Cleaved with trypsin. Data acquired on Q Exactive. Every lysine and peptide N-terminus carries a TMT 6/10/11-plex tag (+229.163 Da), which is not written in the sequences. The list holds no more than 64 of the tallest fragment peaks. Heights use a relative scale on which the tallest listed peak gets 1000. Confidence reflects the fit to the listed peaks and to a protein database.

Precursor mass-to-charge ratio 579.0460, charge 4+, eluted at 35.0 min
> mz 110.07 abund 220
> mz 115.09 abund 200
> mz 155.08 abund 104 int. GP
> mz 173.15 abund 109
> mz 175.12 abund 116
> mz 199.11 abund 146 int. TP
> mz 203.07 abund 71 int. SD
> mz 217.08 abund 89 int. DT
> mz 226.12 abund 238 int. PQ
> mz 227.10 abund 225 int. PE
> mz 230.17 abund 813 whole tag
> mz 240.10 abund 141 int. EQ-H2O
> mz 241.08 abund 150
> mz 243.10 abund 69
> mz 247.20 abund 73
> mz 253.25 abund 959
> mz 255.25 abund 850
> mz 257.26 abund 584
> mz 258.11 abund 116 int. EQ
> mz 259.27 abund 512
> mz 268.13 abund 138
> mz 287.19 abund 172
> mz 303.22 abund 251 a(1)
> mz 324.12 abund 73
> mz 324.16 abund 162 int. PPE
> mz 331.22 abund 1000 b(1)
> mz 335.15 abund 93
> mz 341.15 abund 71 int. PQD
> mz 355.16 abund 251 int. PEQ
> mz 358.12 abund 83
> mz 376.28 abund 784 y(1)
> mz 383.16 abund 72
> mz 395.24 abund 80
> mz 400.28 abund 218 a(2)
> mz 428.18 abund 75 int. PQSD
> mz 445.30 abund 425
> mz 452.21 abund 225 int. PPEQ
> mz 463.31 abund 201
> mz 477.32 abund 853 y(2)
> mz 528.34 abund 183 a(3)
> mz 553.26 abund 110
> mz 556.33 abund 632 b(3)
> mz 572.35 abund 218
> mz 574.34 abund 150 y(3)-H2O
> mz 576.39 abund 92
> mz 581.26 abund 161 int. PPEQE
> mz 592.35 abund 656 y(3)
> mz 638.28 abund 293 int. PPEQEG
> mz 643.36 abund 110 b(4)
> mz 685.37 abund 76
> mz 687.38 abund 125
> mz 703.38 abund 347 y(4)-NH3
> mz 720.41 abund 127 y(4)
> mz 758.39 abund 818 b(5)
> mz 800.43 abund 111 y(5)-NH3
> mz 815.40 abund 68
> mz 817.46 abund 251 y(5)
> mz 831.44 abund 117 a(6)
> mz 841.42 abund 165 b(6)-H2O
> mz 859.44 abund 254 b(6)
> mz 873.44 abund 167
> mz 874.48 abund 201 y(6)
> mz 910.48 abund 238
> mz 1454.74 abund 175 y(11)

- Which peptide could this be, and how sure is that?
  TPQSDTPPEQEGPQDTK 0.99